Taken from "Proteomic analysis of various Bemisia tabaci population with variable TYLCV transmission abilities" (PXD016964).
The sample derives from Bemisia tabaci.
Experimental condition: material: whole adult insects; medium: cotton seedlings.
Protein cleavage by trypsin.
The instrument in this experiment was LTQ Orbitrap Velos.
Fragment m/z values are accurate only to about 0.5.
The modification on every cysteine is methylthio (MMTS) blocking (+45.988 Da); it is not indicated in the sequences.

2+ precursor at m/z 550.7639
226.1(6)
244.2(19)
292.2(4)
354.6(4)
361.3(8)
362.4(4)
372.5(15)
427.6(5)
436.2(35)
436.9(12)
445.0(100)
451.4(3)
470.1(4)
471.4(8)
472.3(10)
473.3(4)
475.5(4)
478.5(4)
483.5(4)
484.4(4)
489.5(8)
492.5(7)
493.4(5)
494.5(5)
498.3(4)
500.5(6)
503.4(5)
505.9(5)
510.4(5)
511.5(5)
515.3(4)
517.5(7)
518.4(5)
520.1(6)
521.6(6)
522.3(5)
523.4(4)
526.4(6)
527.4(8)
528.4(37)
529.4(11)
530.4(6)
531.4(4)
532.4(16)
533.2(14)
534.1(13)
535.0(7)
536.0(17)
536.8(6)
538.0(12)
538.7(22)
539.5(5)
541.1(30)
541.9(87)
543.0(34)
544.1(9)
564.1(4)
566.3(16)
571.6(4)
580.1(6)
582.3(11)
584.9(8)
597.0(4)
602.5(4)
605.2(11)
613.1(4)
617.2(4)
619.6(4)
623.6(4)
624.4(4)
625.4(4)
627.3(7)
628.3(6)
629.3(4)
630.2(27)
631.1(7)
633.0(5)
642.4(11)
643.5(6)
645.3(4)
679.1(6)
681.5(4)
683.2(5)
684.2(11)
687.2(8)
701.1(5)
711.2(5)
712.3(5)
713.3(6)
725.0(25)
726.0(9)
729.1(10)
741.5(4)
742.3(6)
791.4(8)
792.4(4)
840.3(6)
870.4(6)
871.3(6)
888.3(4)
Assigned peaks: 244.2: y2 | 528.4: y5 | 642.4: y6 | 791.4: y7 | 445.0: y8^2+ | 630.2: b6 | 226.1: y2-18 | 292.2: b3-18 | 711.2: b7-18 | 840.3: b8-17 | 541.9: precursor-18^2+ | 529.4: y5 isotope | 631.1: b6 isotope | 643.5: y6 isotope | 792.4: y7 isotope
Rank 1: [Gln->pyro-Glu]-QTPCNGVKPK - 99%
PTMs: cyclisation to pyroglutamate on the N-terminus
Chemical formula: C46H77N13O14S2
Monoisotopic mass: 1099.5154 Da
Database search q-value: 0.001
From protein: 27 kDa hemolymph protein (BEMITA_LOCUS8432, A0A9P0CEU1)
Position in protein: 268-277